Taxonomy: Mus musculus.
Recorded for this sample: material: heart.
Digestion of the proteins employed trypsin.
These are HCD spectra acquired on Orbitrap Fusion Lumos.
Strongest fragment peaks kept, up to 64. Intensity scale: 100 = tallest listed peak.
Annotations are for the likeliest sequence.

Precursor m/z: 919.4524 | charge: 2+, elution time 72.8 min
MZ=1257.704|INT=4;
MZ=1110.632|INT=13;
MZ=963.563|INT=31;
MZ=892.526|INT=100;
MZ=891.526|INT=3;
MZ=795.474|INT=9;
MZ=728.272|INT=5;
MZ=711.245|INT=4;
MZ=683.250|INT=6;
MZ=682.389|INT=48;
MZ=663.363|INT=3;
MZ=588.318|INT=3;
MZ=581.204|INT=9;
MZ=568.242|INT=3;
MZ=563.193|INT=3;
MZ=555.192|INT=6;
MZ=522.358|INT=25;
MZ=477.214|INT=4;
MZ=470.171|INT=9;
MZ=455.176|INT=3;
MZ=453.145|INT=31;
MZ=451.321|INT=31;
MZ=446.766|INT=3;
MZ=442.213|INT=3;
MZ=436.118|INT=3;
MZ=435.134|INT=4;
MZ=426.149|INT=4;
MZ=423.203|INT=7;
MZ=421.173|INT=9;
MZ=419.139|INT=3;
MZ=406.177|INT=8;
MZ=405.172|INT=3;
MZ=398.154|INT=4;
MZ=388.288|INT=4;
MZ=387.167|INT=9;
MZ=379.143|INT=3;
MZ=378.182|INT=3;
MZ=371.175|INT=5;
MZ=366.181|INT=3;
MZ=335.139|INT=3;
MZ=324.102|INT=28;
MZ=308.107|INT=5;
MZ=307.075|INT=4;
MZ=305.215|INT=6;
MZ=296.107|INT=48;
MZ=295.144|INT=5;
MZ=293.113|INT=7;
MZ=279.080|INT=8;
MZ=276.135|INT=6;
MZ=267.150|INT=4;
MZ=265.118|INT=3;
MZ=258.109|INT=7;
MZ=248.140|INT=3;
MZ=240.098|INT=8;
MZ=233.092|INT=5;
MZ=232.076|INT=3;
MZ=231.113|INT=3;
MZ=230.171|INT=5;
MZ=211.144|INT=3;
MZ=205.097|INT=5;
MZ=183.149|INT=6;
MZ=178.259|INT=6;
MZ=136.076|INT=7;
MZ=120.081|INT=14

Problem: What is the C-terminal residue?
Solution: K = lysine.

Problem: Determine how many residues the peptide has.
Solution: 12 amino acid residues.

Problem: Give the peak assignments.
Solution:
120.081: imm F
136.076: imm Y
183.149: internal PI-CO
211.144: internal PI
232.076: internal C[+57.0215]A
240.098: internal EQ-H2O
248.140: internal QF-CO
258.109: internal EQ
265.118: internal YE-CO
267.150: internal FF-CO
276.135: internal QF
293.113: internal YE
295.144: internal FF
296.107: a(2)
305.215: tag ion
324.102: b(2)
366.181: internal FFA
371.175: internal PIC[+57.0215]
421.173: internal YEQ
423.203: internal QFF
435.134: b(3)-H2O
442.213: internal APIC[+57.0215]
451.321: y(1)
453.145: b(3)
522.358: y(2)
563.193: b(4)-H2O
568.242: internal YEQF
581.204: b(4)
682.389: y(3)
711.245: b(5)-NH3
728.272: b(5)
795.474: y(4)
892.526: y(5)
963.563: y(6)
1110.632: y(7)
1257.704: y(8)

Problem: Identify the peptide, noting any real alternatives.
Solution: C[+57.0215]YEQFFAPIC[+57.0215]AK[+304.2071], probability 0.99